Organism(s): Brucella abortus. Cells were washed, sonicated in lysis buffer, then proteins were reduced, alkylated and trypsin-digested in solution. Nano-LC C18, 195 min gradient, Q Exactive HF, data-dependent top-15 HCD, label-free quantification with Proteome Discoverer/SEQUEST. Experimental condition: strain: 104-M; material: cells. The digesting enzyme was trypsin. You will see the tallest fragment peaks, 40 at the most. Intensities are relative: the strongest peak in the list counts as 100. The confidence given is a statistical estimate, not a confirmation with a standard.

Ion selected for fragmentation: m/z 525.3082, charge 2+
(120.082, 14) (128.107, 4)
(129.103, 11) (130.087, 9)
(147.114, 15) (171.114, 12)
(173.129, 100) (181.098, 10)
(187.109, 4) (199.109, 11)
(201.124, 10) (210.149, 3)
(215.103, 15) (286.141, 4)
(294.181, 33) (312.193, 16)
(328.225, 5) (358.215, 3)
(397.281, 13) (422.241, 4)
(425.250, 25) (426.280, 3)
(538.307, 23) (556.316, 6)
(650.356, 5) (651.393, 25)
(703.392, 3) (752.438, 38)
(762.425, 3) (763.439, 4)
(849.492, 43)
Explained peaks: 120.082 is imm F, 129.103 is y1-H2O, 130.087 is y1-NH3, 147.114 is y1, 171.114 is PT-CO internal, 173.129 is a2, 181.098 is PT-H2O internal, 199.109 is PT internal, 201.124 is b2, 294.181 is y2, 312.193 is IPT internal, 328.225 is TLL internal, 358.215 is LLM internal, 425.250 is y7^2, 538.307 is y4, 556.316 is PTLLM internal, 651.393 is y5, 752.438 is y6, 849.492 is y7
Likeliest peptide: SIPTLLMFK (prob. 99%)
Modified residues: none | Calculated mass: 1048.5991 Da | Mass error: +2.6 ppm | Explained intensity: 86% | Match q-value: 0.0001 | Protein: Thioredoxin (trx-1, Q57AF5) | Taxon: Brucella abortus | Precursor neutral mass: 1048.602 Da | Residues the ladder does not order: S1-I2, L6-M7